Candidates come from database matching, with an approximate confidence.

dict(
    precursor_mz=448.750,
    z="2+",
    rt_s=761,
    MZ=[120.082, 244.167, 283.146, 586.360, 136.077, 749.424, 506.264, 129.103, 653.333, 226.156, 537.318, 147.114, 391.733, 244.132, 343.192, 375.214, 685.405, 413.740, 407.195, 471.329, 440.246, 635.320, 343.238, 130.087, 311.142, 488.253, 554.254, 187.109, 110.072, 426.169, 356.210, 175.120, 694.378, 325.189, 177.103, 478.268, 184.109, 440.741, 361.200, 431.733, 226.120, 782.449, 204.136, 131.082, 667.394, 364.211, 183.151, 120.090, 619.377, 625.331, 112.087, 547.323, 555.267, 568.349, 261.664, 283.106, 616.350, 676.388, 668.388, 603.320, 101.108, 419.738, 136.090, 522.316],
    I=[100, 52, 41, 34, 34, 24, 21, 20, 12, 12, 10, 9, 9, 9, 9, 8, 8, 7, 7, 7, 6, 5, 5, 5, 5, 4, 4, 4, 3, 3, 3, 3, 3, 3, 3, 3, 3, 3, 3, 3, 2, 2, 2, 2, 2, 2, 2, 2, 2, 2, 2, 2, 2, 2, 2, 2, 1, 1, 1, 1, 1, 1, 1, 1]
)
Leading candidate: FYDKVPK
Estimated probability: 0.99
Mods: none | Calculated mass: 895.4804 Da | Intensity explained: 76% | Backbone bonds with an ion: 6 of 6 | Protein: DctP family TRAP transporter solute-binding subunit (GFC01_00345, A0A6N7IM54) | Protein positions: 347-353 | Measured neutral mass: 895.485 Da | Residues the ladder does not order: none
Ion assignments: imm F 120.08, y2 244.17, a2 283.15, y5 586.36, imm Y 136.08, y6 749.42, int. YDKV 506.26, y1-H2O 129.10, b5 653.33, y2-H2O 226.16, y1 147.11, int. DK 244.13, y6++ 375.21, int. YDK 407.20, y4 471.33, b5-H2O 635.32, y3 343.24, y1-NH3 130.09, b2 311.14, b3 426.17, y5-H2O 568.35, imm K 101.11

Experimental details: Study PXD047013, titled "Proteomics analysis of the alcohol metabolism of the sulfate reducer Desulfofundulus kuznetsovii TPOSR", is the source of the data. Sample organism: Desulfofundulus sp. TPOSR. Sample details: strain: TPOSR (DSM 110707); genome: GCF_011393055.1; material: cells; treatment: methanol (20 mM) as electron donor; time: mid-exponential phase. Enzymatic digestion was performed using trypsin. Measured on Orbitrap Exploris 480 (HCD).